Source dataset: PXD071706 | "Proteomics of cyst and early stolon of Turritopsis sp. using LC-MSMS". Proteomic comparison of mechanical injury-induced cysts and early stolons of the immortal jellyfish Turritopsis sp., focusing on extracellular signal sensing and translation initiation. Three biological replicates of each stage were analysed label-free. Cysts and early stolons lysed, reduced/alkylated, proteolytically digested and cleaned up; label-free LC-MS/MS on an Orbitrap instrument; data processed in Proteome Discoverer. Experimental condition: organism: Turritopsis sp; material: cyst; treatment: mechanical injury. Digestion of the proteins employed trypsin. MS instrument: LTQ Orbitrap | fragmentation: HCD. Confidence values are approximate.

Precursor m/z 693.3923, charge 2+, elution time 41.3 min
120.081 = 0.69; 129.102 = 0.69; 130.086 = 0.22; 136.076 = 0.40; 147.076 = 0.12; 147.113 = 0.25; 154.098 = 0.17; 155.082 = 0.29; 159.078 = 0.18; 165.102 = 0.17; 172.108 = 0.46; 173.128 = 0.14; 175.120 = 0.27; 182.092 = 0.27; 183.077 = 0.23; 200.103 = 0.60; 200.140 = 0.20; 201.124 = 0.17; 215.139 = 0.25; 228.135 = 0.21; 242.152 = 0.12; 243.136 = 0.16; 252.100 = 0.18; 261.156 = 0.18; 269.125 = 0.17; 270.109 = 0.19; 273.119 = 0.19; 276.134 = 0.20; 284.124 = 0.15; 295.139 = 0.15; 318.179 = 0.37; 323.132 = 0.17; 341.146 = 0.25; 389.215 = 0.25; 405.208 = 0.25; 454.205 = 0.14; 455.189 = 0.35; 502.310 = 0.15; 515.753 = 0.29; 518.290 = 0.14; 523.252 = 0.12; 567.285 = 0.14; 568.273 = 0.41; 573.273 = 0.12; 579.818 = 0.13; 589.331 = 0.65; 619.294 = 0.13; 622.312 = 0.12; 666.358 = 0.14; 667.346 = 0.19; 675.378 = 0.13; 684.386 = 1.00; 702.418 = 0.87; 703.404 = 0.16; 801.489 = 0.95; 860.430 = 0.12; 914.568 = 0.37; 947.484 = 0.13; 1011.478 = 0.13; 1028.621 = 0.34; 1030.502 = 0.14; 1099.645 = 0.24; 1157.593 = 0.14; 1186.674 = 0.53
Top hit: QASANIVISLAGNK
Posterior probability: 99%
Not ruled out: -
PTMs: none
Calculated monoisotopic mass: 1384.7674 Da
Explained intensity: 67%
Bond coverage: 11 of 13
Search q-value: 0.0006
Annotated peaks: y1 147.113, y2 261.156, y3 318.179, y4 389.215, y6 589.331, y7 702.418, y8 801.489, y9 914.568, y10 1028.621, y11 1099.645, y12 1186.674, b2 200.103, y1-H2O 129.102, y1-NH3 130.086, b2-H2O 182.092, b2-NH3 183.077, b3-H2O 269.125, b3-NH3 270.109, b4-NH3 341.146, b5-H2O 454.205, b5-NH3 455.189, b6-H2O 567.285, b6-NH3 568.273, b7-H2O 666.358, b7-NH3 667.346, a2 172.108, parent-H2O^2+ 684.386, internal-AS 159.078, internal-IS-CO 173.128, internal-NI-CO 200.140, internal-IS 201.124, internal-NI 228.135, internal-LAG 242.152, internal-SAN 273.119